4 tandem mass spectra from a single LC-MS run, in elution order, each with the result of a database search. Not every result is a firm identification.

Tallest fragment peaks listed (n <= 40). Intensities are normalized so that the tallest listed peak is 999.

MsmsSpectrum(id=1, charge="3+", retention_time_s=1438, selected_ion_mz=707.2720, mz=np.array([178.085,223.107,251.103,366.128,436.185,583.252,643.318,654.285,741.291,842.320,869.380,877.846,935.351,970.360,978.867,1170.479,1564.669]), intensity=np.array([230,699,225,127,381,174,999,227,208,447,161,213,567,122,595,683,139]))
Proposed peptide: YSDASDC(pam)HGEDSQAFC(cam)EK
Reliability: favoured, 70%
Not ruled out: none
Precursor neutral mass: 2118.794 Da
Peak annotations:
223.107,a2
251.103,b2
366.128,b3
436.185,y3
583.252,y4
654.285,y5
741.291,y12^2
842.320,y14^2
869.380,y7
877.846,y15^2
935.351,y16^2
970.360,y17-17^2
978.867,y17^2
1170.479,y10

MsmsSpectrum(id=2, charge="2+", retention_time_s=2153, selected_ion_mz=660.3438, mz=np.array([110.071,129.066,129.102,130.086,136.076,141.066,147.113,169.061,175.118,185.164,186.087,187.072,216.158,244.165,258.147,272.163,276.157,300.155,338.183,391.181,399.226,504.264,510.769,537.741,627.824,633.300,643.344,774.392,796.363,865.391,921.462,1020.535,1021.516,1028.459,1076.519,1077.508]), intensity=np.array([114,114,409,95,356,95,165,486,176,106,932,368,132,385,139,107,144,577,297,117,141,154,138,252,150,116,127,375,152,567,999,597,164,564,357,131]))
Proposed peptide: GQ(deam)IVFMNREPK
Reliability: favoured, 80%
Not ruled out: none
Precursor neutral mass: 1318.673 Da
Peak annotations:
129.102,y1-18
130.086,y1-17
147.113,y1
169.061,b2-18
187.072,b2
244.165,y2
272.163,a3
300.155,b3
399.226,b4
510.769,y8^2
643.344,y5
774.392,y6
921.462,y7
1020.535,y8
1076.519,b9

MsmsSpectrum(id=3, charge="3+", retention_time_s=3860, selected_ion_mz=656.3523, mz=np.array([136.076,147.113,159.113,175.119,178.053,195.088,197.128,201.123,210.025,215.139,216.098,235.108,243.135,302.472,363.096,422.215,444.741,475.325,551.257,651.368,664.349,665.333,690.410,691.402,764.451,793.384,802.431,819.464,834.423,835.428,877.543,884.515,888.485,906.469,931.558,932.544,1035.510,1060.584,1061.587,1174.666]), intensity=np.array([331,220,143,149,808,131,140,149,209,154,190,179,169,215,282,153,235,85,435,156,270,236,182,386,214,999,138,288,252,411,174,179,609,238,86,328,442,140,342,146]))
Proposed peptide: HGVQELEIELQSQ(deam)LSKK
Reliability: probable, 95%
Not ruled out: none
Modified residues: deamidation on Q13; Precursor error: -1.0 ppm; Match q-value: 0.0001; Precursor neutral mass: 1966.035 Da
Peak annotations:
147.113,y1
195.088,b2
201.123,internal LS
215.139,internal EL-28
216.098,internal QS
243.135,internal EL
422.215,b4
475.325,y4
551.257,b5
664.349,b6
691.402,y6
793.384,b7
802.431,y7-17
819.464,y7
906.469,b8
932.544,y8
1035.510,b9
1061.587,y9
1174.666,y10

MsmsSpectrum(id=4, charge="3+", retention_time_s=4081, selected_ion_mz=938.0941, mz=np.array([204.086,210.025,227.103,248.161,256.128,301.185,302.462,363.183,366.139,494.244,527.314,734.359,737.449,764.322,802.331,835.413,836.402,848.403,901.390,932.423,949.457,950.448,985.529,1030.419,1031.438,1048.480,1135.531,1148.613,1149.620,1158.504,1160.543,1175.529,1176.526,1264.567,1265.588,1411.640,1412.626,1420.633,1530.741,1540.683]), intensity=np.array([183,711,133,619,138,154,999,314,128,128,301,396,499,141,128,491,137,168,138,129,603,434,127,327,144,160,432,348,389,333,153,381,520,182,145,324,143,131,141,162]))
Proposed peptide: VAWHYDEEKIEFEWNTGTNVDTK via the M+1 peak
Reliability: favoured, 80%
Not ruled out: none
Precursor neutral mass: 2811.260 Da (M+1 peak)
Peak annotations:
248.161,y2
363.183,y3
494.244,b4
734.359,y7
835.413,y8
901.390,b7
932.423,y9-17
949.457,y9
1030.419,b8
1135.531,y10
1158.504,b9
1175.529,b19^2
1264.567,y11
1411.640,y12
1540.683,y13

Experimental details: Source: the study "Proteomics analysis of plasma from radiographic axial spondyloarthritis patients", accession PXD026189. Source species: Homo sapiens. Plasma proteomics of biologic-naive axial spondyloarthritis patients before and during treatment with the TNF inhibitor adalimumab, sampled at baseline, day 3-5, week 2 and week 14. Patients were classified as responders or non-responders by ASAS20 at week 14 to find markers of treatment effect and response. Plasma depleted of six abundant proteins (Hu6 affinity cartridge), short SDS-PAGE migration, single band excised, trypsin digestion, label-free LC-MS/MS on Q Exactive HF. Recorded for this sample: material: depleted plasma; treatment: adalimumab; clinical group: axial spondyloarthritis, non-responder. The protein sample was treated with trypsin for digestion. Spectrometer: Q Exactive HF.